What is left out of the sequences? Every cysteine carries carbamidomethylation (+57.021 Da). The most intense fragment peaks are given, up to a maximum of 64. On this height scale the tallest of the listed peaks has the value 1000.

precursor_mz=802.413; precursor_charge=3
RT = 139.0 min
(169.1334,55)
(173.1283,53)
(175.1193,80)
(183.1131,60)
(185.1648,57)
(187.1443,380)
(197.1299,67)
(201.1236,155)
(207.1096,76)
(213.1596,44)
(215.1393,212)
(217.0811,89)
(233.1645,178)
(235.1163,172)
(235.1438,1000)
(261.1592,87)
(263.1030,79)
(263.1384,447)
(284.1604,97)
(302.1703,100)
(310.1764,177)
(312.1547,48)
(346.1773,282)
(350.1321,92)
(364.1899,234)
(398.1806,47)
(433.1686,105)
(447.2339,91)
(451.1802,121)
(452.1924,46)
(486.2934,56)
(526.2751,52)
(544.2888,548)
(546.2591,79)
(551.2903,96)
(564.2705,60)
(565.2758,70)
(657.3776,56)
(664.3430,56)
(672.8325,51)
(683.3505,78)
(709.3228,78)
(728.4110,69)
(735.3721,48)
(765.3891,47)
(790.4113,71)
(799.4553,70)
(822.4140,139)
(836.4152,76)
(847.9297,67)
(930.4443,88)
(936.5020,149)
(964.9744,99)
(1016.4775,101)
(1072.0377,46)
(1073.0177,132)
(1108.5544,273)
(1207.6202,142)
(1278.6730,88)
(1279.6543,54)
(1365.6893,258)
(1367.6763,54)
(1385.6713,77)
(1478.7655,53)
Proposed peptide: YVTLSFDTISAVGDHAALPHYK [99%]
Molecular formula: C111H165N27O33; Monoisotopic mass: 2404.2063 Da; Intensity explained: 73%; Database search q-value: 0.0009; Organism: Caenorhabditis elegans
Peak annotations: a2+ = 235.1438; y4+ = 544.2888; b2+ = 263.1384; internal TL-CO = 187.1443; b3-H2O+ = 346.1773; y10+ = 1108.5544; y13+ = 1365.6893; b3+ = 364.1899; internal TL = 215.1393; y2+ = 310.1764; internal VT = 201.1236; y8+ = 936.5020; y11+ = 1207.6202; internal SFDT = 451.1802; internal TLS = 302.1703; y18++ = 964.9744; internal TLS-H2O = 284.1604; internal SFD = 350.1321; y3+ = 447.2339; internal DT = 217.0811; y12+ = 1278.6730; internal FD = 263.1030; y10-NH3++ = 546.2591; y13++ = 683.3505; y15++ = 790.4113; y7+ = 799.4553; y6+ = 728.4110; y16++ = 847.9297; internal TL-H2O = 197.1299; internal VT-H2O = 183.1131; y5+ = 657.3776; b12-H2O+ = 1279.6543; internal VT-CO = 173.1283; y14+ = 1478.7655; y9++ = 526.2751; internal PHY = 398.1806; y20++ = 1072.0377

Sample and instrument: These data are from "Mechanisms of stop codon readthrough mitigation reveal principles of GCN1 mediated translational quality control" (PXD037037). The study's record names Caenorhabditis elegans and Homo sapiens. Proteolytic enzyme: trypsin. MS2 spectra: HCD, acquired on Q Exactive HF.